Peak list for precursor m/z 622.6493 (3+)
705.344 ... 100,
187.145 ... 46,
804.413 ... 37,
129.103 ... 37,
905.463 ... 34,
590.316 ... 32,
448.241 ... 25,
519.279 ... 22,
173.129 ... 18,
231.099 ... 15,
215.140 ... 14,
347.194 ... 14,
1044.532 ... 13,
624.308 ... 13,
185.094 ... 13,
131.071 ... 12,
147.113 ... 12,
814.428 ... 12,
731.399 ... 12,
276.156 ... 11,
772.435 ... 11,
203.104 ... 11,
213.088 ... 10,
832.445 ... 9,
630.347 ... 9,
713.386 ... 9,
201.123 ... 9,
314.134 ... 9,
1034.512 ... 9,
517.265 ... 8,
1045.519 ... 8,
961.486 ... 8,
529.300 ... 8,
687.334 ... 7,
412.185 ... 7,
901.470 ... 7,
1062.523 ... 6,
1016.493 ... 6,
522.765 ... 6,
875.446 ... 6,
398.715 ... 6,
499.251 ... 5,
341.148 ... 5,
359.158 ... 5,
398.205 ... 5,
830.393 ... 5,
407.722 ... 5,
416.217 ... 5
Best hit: TLKGETTTETVDAATAEK, 75%
Measured neutral mass: 1864.926 Da
Peak labels:
129.10 y1-H2O
147.11 y1
173.13 int. TV-CO
185.09 int. TT-H2O
187.15 a2
201.12 int. TV
203.10 int. TT
213.09 int. ET-H2O
215.14 b2
231.10 int. ET
276.16 y2
347.19 y3
359.16 int. DAAT
407.72 b8-H2O^2
416.22 int. KGET
448.24 y4
519.28 y5
522.77 b10-H2O^2
529.30 b5
590.32 y6
630.35 b6
687.33 y7-H2O
705.34 y7
713.39 b7-H2O
731.40 b7
804.41 y8
814.43 b8-H2O
832.45 b8
905.46 y9
961.49 b9
1016.49 y10-H2O
1034.51 y10
1044.53 b10-H2O

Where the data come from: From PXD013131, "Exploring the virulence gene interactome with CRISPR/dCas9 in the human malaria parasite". The origin of the sample is Plasmodium falciparum 3D7. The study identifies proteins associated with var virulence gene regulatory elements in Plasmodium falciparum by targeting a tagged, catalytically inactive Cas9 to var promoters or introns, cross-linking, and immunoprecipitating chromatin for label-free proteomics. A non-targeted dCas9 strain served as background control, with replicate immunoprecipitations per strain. Experimental condition: strain: 3D7. Protease for the digest: trypsin. The instrument was Q Exactive HF-X, and the fragmentation method was HCD.